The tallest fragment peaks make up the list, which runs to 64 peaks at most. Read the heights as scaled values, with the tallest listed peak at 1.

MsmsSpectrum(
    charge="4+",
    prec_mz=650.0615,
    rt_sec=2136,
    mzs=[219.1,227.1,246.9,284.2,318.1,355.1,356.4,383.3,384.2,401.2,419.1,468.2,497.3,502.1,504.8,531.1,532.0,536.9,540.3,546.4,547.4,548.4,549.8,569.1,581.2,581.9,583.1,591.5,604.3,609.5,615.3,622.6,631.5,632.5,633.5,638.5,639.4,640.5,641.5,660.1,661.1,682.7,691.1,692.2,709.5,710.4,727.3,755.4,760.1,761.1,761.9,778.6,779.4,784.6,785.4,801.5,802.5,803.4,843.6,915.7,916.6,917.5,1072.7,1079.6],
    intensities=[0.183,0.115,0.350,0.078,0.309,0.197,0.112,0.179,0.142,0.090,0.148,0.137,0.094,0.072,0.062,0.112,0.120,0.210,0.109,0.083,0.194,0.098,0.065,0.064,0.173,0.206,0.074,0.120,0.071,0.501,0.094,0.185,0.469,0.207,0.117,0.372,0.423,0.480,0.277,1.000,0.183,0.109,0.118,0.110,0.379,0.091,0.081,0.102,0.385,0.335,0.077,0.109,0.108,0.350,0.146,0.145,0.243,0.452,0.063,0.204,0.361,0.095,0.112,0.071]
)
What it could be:
#1 DMATGKEQSMTVTGGSALGKDEIDR, 0.90
Elemental formula: C104H177N31O42S2
Mass error: +2.3 ppm
Bond coverage: 9 of 24
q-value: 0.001
Protein match: Chaperone protein DnaK (dnaK, U1FCX6)
Position in protein: 462-486
Neutral mass: 2596.217 Da
Order taken from the database: D1-M2, G5-K6, Q8-M10, G14-R25
Explained peaks:
m/z 219.1: a2
m/z 246.9: b2
m/z 318.1: b3
m/z 419.1: b4
m/z 540.3: b10 2+
m/z 604.3: b6
m/z 609.5: y12 2+
m/z 622.6: y18 3+
m/z 631.5: b12-H2O 2+
m/z 640.5: b12 2+
m/z 660.1: y13 2+
m/z 691.1: b13 2+
m/z 709.5: y14 2+
m/z 727.3: y21 3+
m/z 760.1: y15 2+
m/z 784.6: y23 3+
m/z 1079.6: b10

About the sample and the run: The sample analysed here came from Cutibacterium granulosum DSM 20700. Digested with trypsin. The fragmentation method was CID, and the measurements were made on Orbitrap Fusion Lumos. Expect fragment mass errors of up to 0.5 m/z.